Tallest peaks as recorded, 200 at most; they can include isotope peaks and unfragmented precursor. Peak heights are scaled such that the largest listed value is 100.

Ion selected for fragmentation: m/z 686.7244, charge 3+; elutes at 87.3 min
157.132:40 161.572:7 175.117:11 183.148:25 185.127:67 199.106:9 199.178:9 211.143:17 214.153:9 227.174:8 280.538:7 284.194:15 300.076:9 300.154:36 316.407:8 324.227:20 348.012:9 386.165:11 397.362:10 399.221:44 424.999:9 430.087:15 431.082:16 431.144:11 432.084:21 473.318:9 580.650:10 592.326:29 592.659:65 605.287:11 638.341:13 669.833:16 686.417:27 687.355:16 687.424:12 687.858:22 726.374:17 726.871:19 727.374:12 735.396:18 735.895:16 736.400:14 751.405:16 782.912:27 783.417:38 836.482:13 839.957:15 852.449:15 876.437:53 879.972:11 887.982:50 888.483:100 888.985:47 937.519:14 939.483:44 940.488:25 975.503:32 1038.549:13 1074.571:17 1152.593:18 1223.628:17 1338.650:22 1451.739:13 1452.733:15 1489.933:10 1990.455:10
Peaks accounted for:
888.483 → y15^2+ 13C
185.127 → b2
887.982 → y15^2+
888.985 → y15^2+ 13C2
939.483 → y7
157.132 → a2
783.417 → y13^2+ 13C
300.154 → int(LDA)
592.326 → y15^3+
782.912 → y13^2+
940.488 → y7 13C
1338.650 → y11
324.227 → int(PIL)
726.871 → y12^2+ 13C
1152.593 → y9
726.374 → y12^2+
1223.628 → y10
669.833 → y11^2+
751.405 → y5
1452.733 → y12 13C
284.194 → b3
852.449 → y6
937.519 → y16^2+
1038.549 → y8
1451.739 → y12
727.374 → y12^2+ 13C2
175.117 → y1
473.318 → y3
Rank 1: AIVPILLDANVSTYDK[+57.0215]IR
Est. probability: 70%
Other possibilities: something else (prob. 30%)

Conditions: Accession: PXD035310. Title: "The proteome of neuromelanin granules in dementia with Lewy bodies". Source species: Homo sapiens. The peptides come from proteins digested with trypsin. Precursors were fragmented using HCD; instrument: Orbitrap Fusion Lumos.